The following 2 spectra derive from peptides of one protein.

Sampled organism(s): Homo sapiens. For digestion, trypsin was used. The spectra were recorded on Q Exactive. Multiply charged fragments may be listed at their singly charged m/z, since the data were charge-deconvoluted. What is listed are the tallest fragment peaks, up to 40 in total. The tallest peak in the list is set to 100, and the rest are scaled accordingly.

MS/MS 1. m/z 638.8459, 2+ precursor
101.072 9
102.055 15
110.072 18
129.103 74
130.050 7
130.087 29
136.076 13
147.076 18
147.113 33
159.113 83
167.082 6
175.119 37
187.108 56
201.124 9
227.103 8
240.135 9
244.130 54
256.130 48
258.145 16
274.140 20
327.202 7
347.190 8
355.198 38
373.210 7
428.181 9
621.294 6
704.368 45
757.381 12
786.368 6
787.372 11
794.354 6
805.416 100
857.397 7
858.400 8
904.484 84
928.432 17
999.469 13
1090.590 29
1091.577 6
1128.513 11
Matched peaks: y1 175.119; y6 704.368; y7 805.416; y8 904.484; y10 1090.590; b2 187.108; b3 274.140; b4 373.210; b3-H2O 256.130; b4-H2O 355.198; a2 159.113; internal VT 201.124; internal VTG-H2O 240.135; internal VTG 258.145; imm Q 101.072; imm E 102.055
What it could be:
1) SVSVVTGSEQKR (confidence 99%)

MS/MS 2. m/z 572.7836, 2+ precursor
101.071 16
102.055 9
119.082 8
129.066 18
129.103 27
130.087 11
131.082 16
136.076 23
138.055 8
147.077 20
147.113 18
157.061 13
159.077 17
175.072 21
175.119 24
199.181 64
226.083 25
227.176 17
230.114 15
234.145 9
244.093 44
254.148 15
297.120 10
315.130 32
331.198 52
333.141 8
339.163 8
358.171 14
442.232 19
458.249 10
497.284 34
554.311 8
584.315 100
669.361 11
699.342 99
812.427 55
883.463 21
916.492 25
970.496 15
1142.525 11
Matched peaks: y1 175.119; y5 497.284; y6 584.315; y7 699.342; y8 812.427; y9 883.463; y9 2+ 442.232; y10 970.496; b2 175.072; b4 333.141; b2-H2O 157.061; b3-H2O 244.093; b4-H2O 315.130; a2 147.077; internal AG-CO 101.071; internal AG 129.066; internal SA-CO 131.082; internal SA 159.077
What it could be:
1) SSSALDSPAGPR (confidence 99%)

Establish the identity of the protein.
Centrosomal protein of 131 kDa (CEP131, Q9UPN4).

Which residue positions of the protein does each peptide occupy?
SVSVVTGSEQKR (45-56), SSSALDSPAGPR (144-155).

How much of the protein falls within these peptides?
24 of 1083 residues (2%).